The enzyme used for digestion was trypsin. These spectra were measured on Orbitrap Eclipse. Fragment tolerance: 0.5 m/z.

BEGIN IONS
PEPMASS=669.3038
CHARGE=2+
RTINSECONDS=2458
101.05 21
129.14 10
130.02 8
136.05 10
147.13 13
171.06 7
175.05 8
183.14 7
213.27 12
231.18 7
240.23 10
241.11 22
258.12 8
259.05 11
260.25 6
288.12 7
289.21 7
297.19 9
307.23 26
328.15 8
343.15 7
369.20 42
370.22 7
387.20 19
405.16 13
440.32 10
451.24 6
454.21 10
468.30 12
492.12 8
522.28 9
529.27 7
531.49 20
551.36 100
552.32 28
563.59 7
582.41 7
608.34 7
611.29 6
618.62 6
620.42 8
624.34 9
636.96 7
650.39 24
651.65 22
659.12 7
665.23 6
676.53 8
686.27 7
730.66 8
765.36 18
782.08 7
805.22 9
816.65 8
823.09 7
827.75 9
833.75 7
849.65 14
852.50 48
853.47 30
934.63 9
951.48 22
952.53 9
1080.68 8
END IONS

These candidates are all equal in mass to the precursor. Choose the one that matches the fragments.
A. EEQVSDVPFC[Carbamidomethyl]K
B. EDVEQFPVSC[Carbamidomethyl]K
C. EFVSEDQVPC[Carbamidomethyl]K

A (EEQVSDVPFC[Carbamidomethyl]K). Number of matched b and y ions: 10 for A, 3 for B and 4 for C.

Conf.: 99%
Assigned peaks: 551.36 (y4), 852.50 (y7), 369.20 (b3-H2O), 853.47 (y7+i), 552.32 (y4+i), 307.23 (y2), 650.39 (y5), 241.11 (b2-H2O), 951.48 (y8), 387.20 (b3), 765.36 (y6), 147.13 (y1), 468.30 (b4-H2O), 259.05 (b2), 129.14 (y1-H2O), 454.21 (y3), 952.53 (y8+i), 289.21 (y2-H2O), 231.18 (a2)